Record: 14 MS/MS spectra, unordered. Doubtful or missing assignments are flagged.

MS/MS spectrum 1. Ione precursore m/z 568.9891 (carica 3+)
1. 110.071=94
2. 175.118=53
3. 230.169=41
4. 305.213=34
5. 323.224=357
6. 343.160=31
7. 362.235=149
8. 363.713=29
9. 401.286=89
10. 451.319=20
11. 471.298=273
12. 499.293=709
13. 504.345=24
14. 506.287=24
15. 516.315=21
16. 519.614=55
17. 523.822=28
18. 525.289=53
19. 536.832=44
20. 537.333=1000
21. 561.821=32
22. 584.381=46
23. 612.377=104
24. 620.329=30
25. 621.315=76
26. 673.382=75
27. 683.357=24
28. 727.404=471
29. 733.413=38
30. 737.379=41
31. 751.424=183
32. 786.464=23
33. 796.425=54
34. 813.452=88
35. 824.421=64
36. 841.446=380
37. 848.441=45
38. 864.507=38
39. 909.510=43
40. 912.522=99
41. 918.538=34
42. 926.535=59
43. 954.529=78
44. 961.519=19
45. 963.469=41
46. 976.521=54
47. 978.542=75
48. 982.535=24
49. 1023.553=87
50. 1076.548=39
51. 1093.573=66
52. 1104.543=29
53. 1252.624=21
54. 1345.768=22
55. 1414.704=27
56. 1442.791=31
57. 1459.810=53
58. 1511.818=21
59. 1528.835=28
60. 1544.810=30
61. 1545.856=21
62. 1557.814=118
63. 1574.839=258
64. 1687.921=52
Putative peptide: unknown

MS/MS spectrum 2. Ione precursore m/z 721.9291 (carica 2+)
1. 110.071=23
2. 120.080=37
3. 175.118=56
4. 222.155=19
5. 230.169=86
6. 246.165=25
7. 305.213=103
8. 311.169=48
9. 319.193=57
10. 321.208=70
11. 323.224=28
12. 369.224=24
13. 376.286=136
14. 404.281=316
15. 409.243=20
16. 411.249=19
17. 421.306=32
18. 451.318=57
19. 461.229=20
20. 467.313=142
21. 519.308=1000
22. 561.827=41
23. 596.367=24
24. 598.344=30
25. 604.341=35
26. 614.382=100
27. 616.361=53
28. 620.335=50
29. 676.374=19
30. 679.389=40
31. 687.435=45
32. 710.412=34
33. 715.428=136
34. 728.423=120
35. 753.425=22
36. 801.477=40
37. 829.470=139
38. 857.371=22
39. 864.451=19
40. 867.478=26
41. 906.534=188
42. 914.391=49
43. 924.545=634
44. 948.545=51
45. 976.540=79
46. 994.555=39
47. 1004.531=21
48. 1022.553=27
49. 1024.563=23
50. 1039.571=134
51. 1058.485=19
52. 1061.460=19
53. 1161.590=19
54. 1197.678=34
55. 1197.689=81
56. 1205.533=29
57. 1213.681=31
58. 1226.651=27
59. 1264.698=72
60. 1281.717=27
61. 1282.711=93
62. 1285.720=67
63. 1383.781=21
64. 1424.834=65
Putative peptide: unknown

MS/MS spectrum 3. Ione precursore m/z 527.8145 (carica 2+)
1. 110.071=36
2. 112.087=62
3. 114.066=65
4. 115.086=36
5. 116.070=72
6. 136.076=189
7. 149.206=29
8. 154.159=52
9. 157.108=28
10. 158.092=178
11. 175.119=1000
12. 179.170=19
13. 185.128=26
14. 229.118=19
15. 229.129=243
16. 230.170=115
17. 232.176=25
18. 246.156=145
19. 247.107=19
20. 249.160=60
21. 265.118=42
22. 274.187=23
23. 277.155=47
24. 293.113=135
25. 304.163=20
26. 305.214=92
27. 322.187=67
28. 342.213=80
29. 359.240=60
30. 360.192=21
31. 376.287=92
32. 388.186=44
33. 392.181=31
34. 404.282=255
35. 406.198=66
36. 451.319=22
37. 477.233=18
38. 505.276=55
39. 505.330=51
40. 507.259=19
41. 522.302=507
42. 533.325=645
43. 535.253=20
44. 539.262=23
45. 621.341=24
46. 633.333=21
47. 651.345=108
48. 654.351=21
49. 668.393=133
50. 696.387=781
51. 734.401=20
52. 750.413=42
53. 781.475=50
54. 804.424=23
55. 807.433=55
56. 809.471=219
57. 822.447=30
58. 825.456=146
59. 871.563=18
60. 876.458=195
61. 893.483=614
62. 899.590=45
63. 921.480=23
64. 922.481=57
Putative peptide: unassigned

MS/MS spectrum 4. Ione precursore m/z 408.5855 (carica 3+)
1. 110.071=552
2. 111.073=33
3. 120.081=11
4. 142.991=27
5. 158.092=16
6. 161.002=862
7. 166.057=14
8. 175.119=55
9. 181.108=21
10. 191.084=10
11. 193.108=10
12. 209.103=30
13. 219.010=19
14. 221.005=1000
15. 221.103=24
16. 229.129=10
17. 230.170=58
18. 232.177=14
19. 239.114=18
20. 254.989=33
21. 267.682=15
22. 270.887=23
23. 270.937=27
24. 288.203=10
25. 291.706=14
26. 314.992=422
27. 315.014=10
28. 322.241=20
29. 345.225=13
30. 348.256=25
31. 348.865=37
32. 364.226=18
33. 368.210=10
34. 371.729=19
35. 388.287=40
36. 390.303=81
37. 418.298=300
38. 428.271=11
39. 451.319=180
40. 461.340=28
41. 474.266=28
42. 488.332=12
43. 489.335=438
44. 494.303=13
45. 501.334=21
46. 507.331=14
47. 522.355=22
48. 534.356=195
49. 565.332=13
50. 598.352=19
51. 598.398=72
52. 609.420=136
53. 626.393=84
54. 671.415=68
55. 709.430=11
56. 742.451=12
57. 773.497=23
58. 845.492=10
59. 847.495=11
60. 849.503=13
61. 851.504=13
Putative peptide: unassigned

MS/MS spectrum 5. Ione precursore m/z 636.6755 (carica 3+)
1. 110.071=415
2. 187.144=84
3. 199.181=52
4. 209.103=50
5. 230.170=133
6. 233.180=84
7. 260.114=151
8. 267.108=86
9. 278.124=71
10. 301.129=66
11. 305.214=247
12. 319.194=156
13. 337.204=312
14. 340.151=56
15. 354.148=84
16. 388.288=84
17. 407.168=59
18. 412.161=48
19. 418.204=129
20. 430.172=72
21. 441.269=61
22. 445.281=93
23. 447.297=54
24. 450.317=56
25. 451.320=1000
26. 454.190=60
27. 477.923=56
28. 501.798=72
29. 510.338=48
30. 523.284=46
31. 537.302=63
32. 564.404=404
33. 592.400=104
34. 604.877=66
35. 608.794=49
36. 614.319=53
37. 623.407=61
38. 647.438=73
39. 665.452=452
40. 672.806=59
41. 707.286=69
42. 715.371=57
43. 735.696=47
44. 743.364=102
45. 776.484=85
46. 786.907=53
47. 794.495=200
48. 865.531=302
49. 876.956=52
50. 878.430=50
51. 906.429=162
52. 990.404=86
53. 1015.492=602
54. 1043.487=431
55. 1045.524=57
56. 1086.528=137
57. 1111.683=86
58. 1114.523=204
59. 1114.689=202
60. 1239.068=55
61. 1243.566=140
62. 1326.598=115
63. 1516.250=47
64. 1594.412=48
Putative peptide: no reliable match

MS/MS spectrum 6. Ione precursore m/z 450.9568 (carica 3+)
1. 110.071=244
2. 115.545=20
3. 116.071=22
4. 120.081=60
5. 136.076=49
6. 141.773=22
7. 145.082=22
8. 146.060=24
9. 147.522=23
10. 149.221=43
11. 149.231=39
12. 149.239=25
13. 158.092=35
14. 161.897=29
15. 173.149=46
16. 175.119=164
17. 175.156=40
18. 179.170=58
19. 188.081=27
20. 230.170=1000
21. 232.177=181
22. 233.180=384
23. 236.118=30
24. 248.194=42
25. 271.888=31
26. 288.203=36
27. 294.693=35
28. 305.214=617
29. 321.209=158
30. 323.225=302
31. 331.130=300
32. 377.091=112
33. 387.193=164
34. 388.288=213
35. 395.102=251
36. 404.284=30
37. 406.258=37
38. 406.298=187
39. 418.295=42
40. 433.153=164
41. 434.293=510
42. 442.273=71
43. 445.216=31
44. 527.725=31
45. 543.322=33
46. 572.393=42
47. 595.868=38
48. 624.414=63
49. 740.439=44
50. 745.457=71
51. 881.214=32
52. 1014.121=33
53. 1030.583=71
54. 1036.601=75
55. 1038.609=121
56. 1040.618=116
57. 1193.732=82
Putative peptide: unknown

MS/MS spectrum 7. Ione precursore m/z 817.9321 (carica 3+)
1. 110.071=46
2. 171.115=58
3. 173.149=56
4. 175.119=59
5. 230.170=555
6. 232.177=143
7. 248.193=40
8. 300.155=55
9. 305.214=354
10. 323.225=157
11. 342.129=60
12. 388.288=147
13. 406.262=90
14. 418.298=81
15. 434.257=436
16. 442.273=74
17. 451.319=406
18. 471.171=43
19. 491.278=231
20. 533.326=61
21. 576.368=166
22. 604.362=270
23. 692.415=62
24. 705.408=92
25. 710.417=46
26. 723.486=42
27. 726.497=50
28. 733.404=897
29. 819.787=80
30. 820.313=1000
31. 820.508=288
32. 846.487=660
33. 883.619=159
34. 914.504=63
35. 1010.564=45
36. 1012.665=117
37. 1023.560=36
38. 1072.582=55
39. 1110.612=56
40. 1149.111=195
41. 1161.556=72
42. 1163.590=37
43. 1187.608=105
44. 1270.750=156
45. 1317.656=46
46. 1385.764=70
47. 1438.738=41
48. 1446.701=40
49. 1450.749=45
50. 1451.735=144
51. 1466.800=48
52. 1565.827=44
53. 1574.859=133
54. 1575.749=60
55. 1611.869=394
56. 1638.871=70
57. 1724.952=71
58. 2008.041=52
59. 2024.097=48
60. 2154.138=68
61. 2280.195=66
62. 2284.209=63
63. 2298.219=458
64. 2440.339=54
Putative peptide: unidentified

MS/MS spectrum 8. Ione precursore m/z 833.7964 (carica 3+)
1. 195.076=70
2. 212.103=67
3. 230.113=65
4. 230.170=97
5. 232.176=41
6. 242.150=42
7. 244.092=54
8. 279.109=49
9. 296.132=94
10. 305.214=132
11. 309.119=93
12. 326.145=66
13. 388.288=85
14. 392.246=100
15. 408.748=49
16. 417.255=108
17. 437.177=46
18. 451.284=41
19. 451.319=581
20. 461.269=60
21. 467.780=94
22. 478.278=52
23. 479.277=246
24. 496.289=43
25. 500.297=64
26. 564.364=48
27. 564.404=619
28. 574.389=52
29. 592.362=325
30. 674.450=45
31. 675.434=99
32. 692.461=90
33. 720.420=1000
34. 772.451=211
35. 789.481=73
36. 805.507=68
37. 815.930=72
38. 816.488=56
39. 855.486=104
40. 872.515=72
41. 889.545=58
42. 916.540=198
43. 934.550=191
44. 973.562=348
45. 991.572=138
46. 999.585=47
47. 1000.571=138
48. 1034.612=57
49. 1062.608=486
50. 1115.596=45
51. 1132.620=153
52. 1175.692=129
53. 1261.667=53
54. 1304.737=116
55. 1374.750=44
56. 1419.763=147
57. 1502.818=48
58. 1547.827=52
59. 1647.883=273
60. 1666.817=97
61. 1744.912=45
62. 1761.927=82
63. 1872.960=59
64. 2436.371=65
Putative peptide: none found

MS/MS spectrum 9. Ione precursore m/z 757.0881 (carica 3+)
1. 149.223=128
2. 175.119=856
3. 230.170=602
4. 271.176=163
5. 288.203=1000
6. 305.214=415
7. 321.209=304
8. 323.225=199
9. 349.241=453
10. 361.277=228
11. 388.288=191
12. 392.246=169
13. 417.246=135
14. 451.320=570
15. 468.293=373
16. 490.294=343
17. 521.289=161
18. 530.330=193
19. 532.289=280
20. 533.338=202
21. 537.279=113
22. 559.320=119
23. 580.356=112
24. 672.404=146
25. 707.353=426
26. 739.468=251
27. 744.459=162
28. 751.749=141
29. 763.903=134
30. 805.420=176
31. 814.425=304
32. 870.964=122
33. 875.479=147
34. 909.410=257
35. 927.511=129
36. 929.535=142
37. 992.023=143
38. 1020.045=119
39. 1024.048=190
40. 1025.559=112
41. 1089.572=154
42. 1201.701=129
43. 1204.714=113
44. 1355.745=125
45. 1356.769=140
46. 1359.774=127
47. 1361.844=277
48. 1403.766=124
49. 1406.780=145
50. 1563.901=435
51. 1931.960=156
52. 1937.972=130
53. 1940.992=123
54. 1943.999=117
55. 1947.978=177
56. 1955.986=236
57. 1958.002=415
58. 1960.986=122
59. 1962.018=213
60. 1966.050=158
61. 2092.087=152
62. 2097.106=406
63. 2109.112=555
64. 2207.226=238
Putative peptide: unidentified

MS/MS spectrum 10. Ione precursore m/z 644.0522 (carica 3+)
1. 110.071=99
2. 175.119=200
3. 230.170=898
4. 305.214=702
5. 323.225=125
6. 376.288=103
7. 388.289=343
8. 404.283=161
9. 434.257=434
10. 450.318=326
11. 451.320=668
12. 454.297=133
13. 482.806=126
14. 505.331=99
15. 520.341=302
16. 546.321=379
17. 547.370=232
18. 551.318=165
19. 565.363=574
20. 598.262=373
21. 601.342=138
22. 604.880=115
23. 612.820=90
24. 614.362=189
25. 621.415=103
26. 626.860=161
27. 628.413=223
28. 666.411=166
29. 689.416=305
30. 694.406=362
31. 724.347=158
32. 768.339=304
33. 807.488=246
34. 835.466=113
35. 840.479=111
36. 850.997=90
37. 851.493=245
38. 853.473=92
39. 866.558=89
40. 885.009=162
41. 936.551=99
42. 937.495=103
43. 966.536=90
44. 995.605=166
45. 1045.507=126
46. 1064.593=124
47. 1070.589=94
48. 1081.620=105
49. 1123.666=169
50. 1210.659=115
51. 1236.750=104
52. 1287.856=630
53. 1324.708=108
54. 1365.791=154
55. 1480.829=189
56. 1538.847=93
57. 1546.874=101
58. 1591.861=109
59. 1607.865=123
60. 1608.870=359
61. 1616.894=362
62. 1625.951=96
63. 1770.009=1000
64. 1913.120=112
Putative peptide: [+304.2071]-EK[+304.2071]EQLENK[+304.2071] (98%)
Molecular formula: C66[13C]21H147N15[15N]6O26
Explained intensity: 26%
Protein's organism: Mus musculus
Fragment assignments: 305.214 -> intact tag, 434.257 -> b1+, 451.320 -> y1+, 565.363 -> y2+, 694.406 -> y3+, 807.488 -> y4+, 866.558 -> b2+, 995.605 -> b3+, 1064.593 -> y6+, 1123.666 -> b4+, 1236.750 -> b5+, 1365.791 -> b6+

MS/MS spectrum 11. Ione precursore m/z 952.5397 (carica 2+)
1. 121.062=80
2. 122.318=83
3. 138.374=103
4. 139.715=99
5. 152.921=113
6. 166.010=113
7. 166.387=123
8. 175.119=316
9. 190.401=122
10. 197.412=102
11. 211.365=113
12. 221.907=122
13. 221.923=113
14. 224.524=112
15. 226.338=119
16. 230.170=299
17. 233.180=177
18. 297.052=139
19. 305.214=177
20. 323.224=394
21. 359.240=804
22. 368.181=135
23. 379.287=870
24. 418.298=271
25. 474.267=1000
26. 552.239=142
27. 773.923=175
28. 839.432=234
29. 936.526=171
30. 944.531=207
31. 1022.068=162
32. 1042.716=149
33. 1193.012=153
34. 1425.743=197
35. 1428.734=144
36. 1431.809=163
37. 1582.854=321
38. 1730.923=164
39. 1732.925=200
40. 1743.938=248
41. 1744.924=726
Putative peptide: no peptide assigned

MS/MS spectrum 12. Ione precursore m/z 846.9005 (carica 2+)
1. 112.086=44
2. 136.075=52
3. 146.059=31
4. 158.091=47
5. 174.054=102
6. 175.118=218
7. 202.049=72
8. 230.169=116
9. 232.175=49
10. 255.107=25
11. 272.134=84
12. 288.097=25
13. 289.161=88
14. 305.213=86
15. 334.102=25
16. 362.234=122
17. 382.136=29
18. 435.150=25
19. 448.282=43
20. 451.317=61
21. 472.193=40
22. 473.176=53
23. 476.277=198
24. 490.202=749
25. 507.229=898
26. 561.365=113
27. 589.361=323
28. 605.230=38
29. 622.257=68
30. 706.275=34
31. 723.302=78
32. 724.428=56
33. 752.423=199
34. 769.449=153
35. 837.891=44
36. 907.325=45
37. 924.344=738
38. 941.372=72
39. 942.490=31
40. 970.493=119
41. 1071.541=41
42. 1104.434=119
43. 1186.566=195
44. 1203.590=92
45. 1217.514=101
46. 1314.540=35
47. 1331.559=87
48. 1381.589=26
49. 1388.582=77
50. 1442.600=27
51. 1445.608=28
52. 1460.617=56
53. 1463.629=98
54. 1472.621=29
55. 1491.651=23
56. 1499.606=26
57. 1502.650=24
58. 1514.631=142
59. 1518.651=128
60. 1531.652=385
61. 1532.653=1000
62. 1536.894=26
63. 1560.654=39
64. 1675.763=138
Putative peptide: not identified

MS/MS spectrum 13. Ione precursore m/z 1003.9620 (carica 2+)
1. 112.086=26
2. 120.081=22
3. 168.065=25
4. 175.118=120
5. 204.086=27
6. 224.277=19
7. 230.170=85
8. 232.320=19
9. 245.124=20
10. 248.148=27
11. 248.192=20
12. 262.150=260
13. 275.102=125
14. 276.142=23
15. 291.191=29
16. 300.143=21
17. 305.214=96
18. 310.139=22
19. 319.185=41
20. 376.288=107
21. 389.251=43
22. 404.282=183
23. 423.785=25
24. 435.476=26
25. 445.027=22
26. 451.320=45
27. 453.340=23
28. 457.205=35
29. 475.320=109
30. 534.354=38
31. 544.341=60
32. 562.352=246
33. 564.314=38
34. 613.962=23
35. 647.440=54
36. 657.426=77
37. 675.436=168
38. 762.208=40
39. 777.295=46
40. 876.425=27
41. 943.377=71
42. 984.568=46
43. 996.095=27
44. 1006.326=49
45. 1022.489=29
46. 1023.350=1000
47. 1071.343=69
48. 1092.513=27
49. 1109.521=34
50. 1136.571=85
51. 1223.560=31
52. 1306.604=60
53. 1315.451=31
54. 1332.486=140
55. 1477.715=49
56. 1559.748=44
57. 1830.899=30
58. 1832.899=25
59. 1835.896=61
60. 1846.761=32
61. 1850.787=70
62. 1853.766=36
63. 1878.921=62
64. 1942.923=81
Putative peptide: [+304.2071]-VASLPPDPC[+45.9877]GPC[+45.9877]PDSR (90%)
Protein's organism: Mus musculus
Fragment assignments: 112.086 -> imm R-NH3, 175.118 -> y1+, 245.124 -> y2-NH3+, 262.150 -> y2+, 305.214 -> intact tag, 310.139 -> PPD internal, 376.288 -> a1+, 404.282 -> b1+, 457.205 -> y4-NH3+, 475.320 -> b2+, 534.354 -> a3+, 544.341 -> b3-H2O+, 562.352 -> b3+, 647.440 -> a4+, 657.426 -> b4-H2O+, 675.436 -> b4+, 777.295 -> y7+, 984.568 -> b7+, 1006.326 -> y9-NH3+, 1023.350 -> y9+, 1315.451 -> y12-NH3+, 1332.486 -> y12+

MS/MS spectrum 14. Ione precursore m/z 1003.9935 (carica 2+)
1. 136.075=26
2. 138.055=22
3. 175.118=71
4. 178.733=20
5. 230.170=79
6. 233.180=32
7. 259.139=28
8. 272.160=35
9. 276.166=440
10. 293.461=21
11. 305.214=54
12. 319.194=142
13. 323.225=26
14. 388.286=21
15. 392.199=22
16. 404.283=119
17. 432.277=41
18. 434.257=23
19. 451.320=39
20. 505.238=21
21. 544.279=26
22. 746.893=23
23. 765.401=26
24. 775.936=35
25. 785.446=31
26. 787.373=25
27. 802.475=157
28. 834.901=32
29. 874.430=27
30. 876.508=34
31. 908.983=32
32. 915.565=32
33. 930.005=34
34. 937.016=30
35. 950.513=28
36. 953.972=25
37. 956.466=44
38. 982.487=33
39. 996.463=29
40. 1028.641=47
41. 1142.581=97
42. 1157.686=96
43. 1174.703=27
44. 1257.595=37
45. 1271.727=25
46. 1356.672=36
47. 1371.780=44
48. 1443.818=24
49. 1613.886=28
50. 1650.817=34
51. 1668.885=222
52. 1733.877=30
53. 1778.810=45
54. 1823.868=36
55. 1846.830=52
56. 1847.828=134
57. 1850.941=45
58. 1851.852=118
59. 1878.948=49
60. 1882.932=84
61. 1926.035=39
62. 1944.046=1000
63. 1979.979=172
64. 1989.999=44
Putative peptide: none found

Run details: The sample was sourced from Mus musculus. Proteins were subjected to digestion with trypsin. Instrument = Orbitrap Fusion Lumos.